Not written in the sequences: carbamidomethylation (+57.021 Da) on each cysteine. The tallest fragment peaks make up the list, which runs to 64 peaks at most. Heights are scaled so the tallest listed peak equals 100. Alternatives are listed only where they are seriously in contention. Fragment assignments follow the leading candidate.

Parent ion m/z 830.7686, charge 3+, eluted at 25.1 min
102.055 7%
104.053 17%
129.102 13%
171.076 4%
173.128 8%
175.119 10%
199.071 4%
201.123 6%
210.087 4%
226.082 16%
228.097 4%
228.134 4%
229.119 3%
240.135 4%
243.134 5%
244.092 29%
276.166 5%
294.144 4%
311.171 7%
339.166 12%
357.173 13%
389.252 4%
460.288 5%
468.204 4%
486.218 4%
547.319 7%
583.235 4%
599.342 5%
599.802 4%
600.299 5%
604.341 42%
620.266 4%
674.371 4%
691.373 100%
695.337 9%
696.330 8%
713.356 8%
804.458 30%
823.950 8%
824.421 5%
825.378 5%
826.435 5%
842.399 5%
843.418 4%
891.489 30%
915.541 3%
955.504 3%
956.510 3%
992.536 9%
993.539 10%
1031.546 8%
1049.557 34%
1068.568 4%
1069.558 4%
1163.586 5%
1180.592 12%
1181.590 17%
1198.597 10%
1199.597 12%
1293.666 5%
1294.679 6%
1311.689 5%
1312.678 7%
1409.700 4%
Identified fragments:
175.119	y1 +R
276.166	y2 +T
389.252	y3 +L
460.288	y4 +A
547.319	y5 +S
604.341	y6 +G
691.373	y7 +S
804.458	y8 +I
891.489	y9 +S
992.536	y10 +T
1049.557	y11 +G
1180.592	y12 +M
244.092	b2 +EN
357.173	b3 +L
1031.546	y11-H2O
226.082	b2-H2O
339.166	b3-H2O
468.204	b4-NH3
695.337	b6-NH3
102.055	a1
173.128	internal SI-CO
201.123	internal SI
228.134	internal NL
229.119	internal LD
243.134	internal LE
104.053	M immonium
993.539	y10 M+1
Best candidate: ENLQNLEKLDLMGTSISGSALTR
Confidence: 0.99
Elemental formula: C104H180N30O38S
Cleavages seen: 14 of 22
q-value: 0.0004
Precursor neutral mass: 2489.284 Da

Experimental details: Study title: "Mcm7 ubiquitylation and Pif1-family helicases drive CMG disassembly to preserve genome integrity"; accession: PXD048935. Species sampled: Saccharomyces cerevisiae. Sample details: strain: W303 background; material: cell extract immunoprecipitate; time: mid S-phase; extract: IgG immunoprecipitation, gel lane cut into 40 slices. The sample was digested using trypsin. The instrument used was Orbitrap Exploris 480.